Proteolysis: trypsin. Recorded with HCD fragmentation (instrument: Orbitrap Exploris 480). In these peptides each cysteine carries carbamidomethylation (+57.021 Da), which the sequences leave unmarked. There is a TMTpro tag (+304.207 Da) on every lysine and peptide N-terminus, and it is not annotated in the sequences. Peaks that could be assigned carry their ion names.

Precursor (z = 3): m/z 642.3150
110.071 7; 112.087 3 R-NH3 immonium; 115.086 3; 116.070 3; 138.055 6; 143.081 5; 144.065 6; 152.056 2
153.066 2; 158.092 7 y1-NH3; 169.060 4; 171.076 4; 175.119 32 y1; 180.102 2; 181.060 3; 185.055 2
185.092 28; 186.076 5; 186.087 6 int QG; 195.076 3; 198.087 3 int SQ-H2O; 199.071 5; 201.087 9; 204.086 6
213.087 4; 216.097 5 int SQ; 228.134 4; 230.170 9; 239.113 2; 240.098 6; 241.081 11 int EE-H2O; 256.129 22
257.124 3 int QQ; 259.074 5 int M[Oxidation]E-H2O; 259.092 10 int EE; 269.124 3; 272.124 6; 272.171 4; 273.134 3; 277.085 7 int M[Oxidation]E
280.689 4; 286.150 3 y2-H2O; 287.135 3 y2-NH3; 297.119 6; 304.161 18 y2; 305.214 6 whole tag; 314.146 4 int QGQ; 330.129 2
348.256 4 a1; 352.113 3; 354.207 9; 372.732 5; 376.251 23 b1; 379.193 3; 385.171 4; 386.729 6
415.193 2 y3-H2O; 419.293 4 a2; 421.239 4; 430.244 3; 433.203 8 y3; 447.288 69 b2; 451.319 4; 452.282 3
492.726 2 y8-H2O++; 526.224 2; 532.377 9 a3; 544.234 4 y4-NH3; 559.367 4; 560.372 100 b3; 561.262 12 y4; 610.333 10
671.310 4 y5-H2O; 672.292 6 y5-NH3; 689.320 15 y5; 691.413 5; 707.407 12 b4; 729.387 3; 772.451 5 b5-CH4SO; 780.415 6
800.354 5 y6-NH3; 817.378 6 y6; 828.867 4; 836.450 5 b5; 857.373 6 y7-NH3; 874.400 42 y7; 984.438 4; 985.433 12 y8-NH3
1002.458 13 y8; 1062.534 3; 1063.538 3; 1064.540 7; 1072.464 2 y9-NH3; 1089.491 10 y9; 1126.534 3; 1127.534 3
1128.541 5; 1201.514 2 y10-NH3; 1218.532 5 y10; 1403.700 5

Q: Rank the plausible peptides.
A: {"AALM[Oxidation]ESQGQQQEER": 0.99}

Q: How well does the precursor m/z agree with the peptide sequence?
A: The calculated m/z is 642.3166, so the error is -2.6 ppm.

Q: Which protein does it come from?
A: Nuclear mitotic apparatus protein 1 (NUMA1, Q14980), residues 986 to 999.

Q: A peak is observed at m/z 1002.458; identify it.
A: The ion y8 accounts for m/z 1002.458: the last 8 residues (QGQQQEER), charge 1+.